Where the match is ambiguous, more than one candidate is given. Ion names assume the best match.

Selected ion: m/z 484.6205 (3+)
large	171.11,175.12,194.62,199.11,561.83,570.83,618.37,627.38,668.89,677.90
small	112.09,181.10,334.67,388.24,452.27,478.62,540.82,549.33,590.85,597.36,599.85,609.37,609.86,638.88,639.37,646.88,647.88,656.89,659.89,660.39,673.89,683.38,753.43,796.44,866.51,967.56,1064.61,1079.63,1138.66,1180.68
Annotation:
- y1 +R, 175.12
- y3 +GR, 388.24
- y3^2, 194.62
- y10^2, 570.83
- y11^2 +I, 627.38
- y12^2 +T, 677.90
- y12^3, 452.27
- b2 +PT, 199.11
- b10, 1064.61
- b12^2 +GR, 639.37
- y7-H2O, 796.44
- y10-H2O^2, 561.83
- y11-H2O^2, 618.37
- y12-H2O^2, 668.89
- b2-H2O, 181.10
- a2, 171.11
- precursor-H2O^3, 478.62
- imm(R-NH3), 112.09
Suggested sequence: PTIGIRPTIDGRR
Confidence: fairly high
Mods: none; Elemental formula: C62H110N22O18; Theoretical neutral mass: 1450.8368 Da; Intensity explained: 76%; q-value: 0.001; Precursor neutral mass: 1450.840 Da

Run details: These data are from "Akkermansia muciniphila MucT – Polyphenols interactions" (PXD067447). Organism: Akkermansia muciniphila ATCC BAA-835. Conditions of this sample: strain: MucT (ATCC BAA-835); material: cells; medium: basal medium; treatment: vehicle control; time: 21 h. The proteins had been digested by trypsin. Setup: Orbitrap Exploris 480, HCD.